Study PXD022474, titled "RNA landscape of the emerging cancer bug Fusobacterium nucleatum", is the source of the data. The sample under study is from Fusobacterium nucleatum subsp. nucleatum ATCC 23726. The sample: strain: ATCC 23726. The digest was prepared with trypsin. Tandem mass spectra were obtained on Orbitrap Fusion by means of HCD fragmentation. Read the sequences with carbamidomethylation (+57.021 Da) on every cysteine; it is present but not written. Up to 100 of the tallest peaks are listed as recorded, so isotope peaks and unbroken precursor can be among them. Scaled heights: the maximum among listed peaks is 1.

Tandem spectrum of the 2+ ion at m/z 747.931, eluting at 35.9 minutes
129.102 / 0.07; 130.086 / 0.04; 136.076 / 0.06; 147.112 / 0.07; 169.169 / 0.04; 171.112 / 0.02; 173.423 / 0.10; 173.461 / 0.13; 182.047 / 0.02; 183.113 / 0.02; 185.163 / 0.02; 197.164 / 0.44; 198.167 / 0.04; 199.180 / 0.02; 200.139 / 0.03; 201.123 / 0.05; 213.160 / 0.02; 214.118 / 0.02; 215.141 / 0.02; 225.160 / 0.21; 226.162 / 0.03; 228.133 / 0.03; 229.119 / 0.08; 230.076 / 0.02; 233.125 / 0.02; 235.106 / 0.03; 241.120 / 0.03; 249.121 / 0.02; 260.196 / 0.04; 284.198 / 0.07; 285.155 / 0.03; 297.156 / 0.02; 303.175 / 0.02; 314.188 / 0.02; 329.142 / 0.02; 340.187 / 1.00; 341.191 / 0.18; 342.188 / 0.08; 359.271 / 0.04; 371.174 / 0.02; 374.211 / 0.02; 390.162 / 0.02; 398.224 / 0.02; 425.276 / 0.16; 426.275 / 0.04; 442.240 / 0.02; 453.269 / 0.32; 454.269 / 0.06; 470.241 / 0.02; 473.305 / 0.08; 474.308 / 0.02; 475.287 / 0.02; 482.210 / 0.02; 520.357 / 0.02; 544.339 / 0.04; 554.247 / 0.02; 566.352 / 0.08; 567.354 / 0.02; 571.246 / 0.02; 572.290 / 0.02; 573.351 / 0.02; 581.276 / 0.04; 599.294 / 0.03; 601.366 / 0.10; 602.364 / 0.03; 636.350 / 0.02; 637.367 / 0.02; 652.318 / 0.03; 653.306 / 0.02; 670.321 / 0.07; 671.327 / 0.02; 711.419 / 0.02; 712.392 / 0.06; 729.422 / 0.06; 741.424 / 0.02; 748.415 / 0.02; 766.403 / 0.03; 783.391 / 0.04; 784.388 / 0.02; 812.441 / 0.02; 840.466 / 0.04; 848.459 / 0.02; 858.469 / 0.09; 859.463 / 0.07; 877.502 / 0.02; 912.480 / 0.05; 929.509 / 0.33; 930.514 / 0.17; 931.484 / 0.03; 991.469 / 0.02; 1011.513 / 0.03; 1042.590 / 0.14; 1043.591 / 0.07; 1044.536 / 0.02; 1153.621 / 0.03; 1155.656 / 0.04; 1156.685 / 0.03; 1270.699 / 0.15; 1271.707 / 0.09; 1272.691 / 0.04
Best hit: [Delta:H(2)C(2)]-VVDLIAEQGANVIK
Match confidence: high
Lower-ranked matches: none found
Mods: an acetaldehyde adduct on the N-terminus | Share of listed intensity explained: 71% | Cleavages seen: 12 of 13 | Organism: Fusobacterium nucleatum
Peak annotations: 340.187 (b3) | 197.164 (a2) | 929.509 (y9) | 453.269 (b4) | 225.160 (b2) | 341.191 (b3 13C) | 930.514 (y9 13C) | 425.276 (a4) | 1270.699 (y12) | 1042.590 (y10) | 601.366 (y6) | 858.469 (y8) | 1271.707 (y12 13C) | 229.119 (int. DL) | 566.352 (b5) | 473.305 (y4) | 129.102 (y1-H2O) | 1043.591 (y10 13C) | 147.112 (y1) | 729.422 (y7) | 454.269 (b4 13C) | 712.392 (y7-NH3) | 201.123 (int. DL-CO) | 912.480 (y9-NH3) | 544.339 (y5) | 260.196 (y2) | 198.167 (a2 13C) | 1155.656 (y11) | 130.086 (y1-NH3) | 359.271 (y3) | 840.466 (y8-H2O) | 602.364 (y6 13C) | 226.162 (b2 13C) | 285.155 (int. ANV) | 185.163 (int. VI-CO) | 474.308 (y4 13C) | 214.118 (int. NV) | 567.354 (b5 13C) | 213.160 (int. VI) | 329.142 (int. AEQ)